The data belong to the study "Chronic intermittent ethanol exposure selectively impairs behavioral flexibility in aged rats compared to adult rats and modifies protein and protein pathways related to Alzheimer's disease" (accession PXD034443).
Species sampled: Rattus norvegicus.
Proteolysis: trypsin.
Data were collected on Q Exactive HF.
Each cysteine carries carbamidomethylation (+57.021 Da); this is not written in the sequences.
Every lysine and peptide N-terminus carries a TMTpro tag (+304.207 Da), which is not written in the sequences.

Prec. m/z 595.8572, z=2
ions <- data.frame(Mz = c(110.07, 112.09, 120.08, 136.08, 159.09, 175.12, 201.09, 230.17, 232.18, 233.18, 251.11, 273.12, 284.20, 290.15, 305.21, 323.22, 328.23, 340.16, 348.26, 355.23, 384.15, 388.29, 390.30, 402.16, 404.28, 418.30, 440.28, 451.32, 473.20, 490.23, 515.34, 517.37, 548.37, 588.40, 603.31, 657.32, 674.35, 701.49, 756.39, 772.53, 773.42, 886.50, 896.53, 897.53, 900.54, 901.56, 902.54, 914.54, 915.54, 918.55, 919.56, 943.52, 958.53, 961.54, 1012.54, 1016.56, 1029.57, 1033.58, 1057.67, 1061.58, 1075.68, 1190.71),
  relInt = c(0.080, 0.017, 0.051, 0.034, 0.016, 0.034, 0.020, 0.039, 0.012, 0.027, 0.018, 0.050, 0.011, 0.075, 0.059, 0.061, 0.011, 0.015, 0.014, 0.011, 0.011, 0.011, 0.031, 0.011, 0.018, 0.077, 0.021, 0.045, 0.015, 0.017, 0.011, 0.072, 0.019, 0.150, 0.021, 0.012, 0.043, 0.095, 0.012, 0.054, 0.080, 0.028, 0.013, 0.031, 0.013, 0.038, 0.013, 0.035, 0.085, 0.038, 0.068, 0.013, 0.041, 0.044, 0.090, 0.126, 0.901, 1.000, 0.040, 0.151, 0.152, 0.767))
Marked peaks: {"y2": 290.15, "y4": 490.23, "y5": 603.31, "y6": 674.35, "y7": 773.42, "b1": 418.30, "b2": 517.37, "b3": 588.40, "b4": 701.49, "b5": 772.53, "b6": 901.56, "b7": 1057.67, "y2-NH3": 273.12, "y3-NH3": 402.16, "y4-NH3": 473.20, "y6-NH3": 657.32, "y7-NH3": 756.39, "a1": 390.30, "p": 1190.71, "imm. R-NH3": 112.09, "cleaved tag": 305.21}
First choice: LVALAERD, 0.99
Mods: only the fixed ones
Precursor error: +0.6 ppm
Bonds covered: 7 of 7
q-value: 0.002
Protein: Proteasome subunit alpha type-6 (Psma6, P60901)
Residues: 239-246
Species: Rattus norvegicus
Measured neutral mass: 1189.700 Da
Peptide ends: one end was not made by the enzyme
Order taken from the database: none